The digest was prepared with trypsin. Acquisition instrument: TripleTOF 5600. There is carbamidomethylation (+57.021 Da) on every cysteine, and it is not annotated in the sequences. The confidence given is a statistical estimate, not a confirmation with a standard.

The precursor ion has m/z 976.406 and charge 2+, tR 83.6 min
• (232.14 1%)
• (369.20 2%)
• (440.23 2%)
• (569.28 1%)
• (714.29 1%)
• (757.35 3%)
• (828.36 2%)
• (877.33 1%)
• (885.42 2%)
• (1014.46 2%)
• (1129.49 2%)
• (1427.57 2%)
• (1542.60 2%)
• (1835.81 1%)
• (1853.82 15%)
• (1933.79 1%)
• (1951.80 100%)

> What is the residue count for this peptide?
Residues: 19.

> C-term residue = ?
Arginine [R].

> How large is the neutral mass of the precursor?
The calculation (m/z − 1.00728) × 2 returns 1950.797 Da.

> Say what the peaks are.
p+ = 1951.80 | y7+ = 757.35 | y9+ = 885.42 | y15-H3PO4+ = 1427.57 | y10+ = 1014.46 | y4+ = 440.23 | y11+ = 1129.49 | y16-H3PO4+ = 1542.60 | y3+ = 369.20 | y2+ = 232.14 | y15-H3PO4++ = 714.29 | y5+ = 569.28 | y17++ = 877.33

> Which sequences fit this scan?
VVIDGGS(+79.97)DDEGASTEAHGR
Match probability: 99%